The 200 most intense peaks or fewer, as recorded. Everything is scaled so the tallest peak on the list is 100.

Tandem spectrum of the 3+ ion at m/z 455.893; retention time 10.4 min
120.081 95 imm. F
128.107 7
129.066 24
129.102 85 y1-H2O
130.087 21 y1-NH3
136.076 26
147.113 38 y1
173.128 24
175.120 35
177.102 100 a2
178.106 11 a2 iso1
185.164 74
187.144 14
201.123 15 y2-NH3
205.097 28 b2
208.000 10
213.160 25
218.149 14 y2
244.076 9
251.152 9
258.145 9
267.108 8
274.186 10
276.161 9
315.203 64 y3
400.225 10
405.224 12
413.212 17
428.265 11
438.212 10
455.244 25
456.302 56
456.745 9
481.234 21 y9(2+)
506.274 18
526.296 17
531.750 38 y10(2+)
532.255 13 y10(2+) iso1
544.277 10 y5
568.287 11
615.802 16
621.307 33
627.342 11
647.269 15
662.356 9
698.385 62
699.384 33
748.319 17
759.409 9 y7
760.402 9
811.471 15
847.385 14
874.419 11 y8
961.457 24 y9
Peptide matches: {"GFVTSDSKNDPAK": "99%"}
PTMs: none
Formula: C58H92N16O22
Calculated monoisotopic mass: 1364.6572 Da
Intensity explained: 45%
Bond coverage: 9 of 12
Precursor neutral mass: 1364.657 Da

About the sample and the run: Cleaved with trypsin. Analysis was carried out on Q Exactive HF.